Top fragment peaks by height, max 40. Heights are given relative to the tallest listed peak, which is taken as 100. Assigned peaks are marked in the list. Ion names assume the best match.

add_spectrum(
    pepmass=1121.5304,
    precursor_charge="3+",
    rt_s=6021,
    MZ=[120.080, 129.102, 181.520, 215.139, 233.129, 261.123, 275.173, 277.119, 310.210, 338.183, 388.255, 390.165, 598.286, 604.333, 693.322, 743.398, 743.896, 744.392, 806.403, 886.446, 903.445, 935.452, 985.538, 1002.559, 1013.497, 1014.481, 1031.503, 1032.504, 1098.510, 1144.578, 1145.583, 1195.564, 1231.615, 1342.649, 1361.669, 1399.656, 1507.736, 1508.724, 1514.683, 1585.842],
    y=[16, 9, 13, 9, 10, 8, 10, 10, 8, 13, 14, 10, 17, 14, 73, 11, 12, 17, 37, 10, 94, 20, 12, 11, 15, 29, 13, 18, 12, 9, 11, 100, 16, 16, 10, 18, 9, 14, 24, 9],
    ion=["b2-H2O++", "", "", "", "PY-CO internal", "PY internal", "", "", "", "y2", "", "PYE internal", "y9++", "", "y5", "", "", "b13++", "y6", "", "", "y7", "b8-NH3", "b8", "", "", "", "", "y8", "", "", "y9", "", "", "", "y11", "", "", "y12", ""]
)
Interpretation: QKELLQYVGGIEEDM[Oxidation]VDGFPYELPEEYR
Match confidence: 0.90
Modified residues: oxidation on M15 | Elemental formula: C151H224N34O51S | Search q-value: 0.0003 | Observed mass: 3361.569 Da
Likely co-fragmented peptide: ITLSVTQTKPETGEVIGVFESIQPSDTDLGAK/3 at m/z 1120.92, with b2 215.139, y3 275.173, y4 388.255, y6 604.333, y9 903.445, y10 1031.503, y12 1231.615, y14 1507.736

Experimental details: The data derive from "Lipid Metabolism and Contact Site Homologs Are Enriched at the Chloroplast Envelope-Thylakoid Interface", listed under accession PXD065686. The sample was sourced from Lathyrus oleraceus. Conditions of this sample: material: chloroplast membrane fraction; extract: sucrose gradient membrane fraction, in-gel tryptic digest. The protease used was trypsin. Measured on Orbitrap Eclipse.